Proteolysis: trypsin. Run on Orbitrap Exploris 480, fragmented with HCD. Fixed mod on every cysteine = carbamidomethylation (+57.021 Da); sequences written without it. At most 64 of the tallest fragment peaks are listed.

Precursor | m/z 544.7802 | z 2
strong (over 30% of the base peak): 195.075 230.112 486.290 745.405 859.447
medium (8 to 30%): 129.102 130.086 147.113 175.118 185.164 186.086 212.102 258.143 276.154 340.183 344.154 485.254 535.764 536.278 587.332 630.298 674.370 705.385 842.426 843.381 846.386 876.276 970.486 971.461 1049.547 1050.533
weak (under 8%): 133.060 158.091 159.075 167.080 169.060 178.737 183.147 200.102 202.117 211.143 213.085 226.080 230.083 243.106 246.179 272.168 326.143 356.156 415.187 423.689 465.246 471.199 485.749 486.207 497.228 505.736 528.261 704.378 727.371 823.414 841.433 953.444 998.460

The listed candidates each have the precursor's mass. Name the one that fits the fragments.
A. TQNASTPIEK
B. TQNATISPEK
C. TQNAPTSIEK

TQNASTPIEK, option A.

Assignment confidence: confident
Fragment matches:
859.447	y8
230.112	b2
486.290	y4
745.405	y7
674.370	y6
147.113	y1
129.102	y1-H2O
276.154	y2
842.426	y8-NH3
970.486	y9-NH3
587.332	y5
212.102	b2-H2O
485.254	y9-H2O++
344.154	b3
130.086	y1-NH3
258.143	y2-H2O
340.183	internal PIE
186.086	internal NA
202.117	a2
158.091	internal NA-CO
326.143	b3-H2O
841.433	y8-H2O
183.147	internal PI-CO
415.187	b4
213.085	b2-NH3
159.075	internal AS
211.143	internal PI
243.106	internal QN